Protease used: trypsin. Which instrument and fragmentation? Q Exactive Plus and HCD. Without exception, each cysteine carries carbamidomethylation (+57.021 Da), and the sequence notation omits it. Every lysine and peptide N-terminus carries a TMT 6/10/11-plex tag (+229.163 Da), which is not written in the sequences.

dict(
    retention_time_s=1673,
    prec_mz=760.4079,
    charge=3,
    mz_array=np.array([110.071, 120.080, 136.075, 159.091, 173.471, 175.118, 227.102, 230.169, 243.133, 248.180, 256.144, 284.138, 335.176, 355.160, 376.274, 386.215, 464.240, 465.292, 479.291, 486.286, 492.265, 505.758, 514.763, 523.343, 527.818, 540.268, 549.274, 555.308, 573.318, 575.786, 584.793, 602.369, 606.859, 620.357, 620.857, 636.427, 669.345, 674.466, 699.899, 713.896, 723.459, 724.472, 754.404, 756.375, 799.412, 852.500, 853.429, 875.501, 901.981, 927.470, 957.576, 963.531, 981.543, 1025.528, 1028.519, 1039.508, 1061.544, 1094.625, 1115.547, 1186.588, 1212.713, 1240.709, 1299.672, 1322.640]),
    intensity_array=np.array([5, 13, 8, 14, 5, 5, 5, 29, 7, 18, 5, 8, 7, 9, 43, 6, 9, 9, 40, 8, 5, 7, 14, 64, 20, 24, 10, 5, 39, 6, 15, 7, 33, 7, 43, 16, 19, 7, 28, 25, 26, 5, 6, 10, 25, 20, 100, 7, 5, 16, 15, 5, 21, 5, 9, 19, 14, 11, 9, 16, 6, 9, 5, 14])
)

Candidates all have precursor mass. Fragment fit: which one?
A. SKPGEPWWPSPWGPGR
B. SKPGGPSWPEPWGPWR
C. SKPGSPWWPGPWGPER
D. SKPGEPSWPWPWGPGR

Chosen: A (SKPGEPWWPSPWGPGR). b and y ions matched: 14 for A, 2 for B, 2 for C and 9 for D.

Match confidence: firm, 99%
Ions assigned: y(8) (853.429) | b(7) 2+ (620.857) | b(5) 2+ (479.291) | tag ion (230.169) | b(8) 2+ (713.896) | b(6) 2+ (527.818) | y(9) (1039.508) | y(6) (669.345) | b(5) (957.576) | y(11) (1322.640) | immonium W (159.091) | y(7) (756.375) | b(7) (1240.709) | y(6) 2+ (335.176) | a(7) (1212.713) | prec-H2O 3+ (754.404) | y(4) (386.215) | y(1) (175.118)